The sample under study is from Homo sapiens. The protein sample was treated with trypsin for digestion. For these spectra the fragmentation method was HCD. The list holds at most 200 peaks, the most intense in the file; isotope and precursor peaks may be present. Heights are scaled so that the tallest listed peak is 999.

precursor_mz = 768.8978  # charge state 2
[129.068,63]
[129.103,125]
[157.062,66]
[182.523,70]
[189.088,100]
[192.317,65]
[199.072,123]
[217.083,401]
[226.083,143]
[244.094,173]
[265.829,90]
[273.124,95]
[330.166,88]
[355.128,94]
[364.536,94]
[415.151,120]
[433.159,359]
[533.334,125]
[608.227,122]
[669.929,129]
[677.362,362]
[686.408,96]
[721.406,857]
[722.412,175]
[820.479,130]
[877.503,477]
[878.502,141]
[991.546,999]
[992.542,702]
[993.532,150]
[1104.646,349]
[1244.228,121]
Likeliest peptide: (ac)-SSSELNGVSTTSVVK
Est. probability: 99%
Monoisotopic mass: 1535.7679 Da
Backbone bonds with an ion: 7 of 14
From protein: Endophilin-A3 (SH3GL3, Q99963)
Protein positions: 263-277
Measured neutral mass: 1535.781 Da
Ion assignments: y1-18 at 129.10, a2 at 189.09, b2-18 at 199.07, b2 at 217.08, int(SEL) at 330.17, b4-18 at 415.15, b4 at 433.16, y5 at 533.33, y7 at 721.41, y7 isotope at 722.41, y8 at 820.48, y9 at 877.50, y9 isotope at 878.50, y10 at 991.55, y10 isotope at 992.54, y11 at 1104.65